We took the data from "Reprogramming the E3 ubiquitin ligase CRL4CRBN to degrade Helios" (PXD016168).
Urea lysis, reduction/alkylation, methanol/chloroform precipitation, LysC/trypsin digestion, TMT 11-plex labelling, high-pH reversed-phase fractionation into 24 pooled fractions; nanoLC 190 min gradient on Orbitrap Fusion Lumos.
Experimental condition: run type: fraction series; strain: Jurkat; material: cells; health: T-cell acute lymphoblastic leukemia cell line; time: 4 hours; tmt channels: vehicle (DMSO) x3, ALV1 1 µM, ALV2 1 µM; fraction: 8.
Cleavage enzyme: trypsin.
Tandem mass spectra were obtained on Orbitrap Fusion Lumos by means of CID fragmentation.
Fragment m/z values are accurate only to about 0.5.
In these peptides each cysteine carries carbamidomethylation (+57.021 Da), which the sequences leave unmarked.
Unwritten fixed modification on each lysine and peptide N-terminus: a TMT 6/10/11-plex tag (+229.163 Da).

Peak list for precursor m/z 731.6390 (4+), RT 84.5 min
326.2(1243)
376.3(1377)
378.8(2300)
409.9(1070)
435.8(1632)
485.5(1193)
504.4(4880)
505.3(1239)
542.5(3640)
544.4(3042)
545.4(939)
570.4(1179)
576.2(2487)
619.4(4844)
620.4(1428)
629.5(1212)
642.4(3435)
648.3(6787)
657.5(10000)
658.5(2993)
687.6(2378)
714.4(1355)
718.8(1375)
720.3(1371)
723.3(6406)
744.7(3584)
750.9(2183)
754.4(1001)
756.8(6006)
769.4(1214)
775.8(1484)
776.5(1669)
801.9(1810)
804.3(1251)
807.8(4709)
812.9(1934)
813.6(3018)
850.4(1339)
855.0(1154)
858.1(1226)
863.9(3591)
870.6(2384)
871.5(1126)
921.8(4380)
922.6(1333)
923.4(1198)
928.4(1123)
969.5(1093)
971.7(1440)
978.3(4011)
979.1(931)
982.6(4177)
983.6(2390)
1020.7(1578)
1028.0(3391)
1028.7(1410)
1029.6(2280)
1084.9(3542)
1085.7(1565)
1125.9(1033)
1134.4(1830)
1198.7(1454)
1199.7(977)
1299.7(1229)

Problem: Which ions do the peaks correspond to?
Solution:
376.3	y1 +K
504.4	y2 +Q
619.4	y3 +D
378.8	y4^2 +H
870.6	y5 +N
435.8	y5^2
485.5	y6^2 +V
687.6	y9^2 +YQI
744.7	y10^2 +N
812.9	y11^2 +H
863.9	y12^2 +T
576.2	y12^3
971.7	y14^2 +SE
648.3	y14^3
1134.4	y17^2 +PLD
756.8	y17^3
544.4	b3 +ISN
657.5	b4 +I
754.4	b5 +P
982.6	b7 +LD
1198.7	b9 +SE
1299.7	b10 +T
921.8	b14^2
978.3	b15^2 +I
1028.0	b16^2 +V
1084.9	b17^2 +N
769.4	b18^3 +H
807.8	b19^3 +D
629.5	a4
505.3	y2 13C
545.4	b3 13C
620.4	y3 13C
658.5	b4 13C
871.5	y5 13C
983.6	b7 13C
1199.7	b9 13C

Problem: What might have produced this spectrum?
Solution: ISNIPLDSETHNYQIVNHDQK
Confidence: confident, 99%

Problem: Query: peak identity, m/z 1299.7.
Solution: m/z 1299.7: b10, the first 10 residues (ISNIPLDSET), charge 1+.

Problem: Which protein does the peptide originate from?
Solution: Kelch repeat and BTB domain-containing protein 7 (KBTBD7, Q8WVZ9), residues 547 to 567.

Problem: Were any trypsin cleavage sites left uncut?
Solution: No, none.

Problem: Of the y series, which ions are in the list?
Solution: y1, y2, y3, y4, y5, y6, y9, y10, y11, y12, y14 and y17.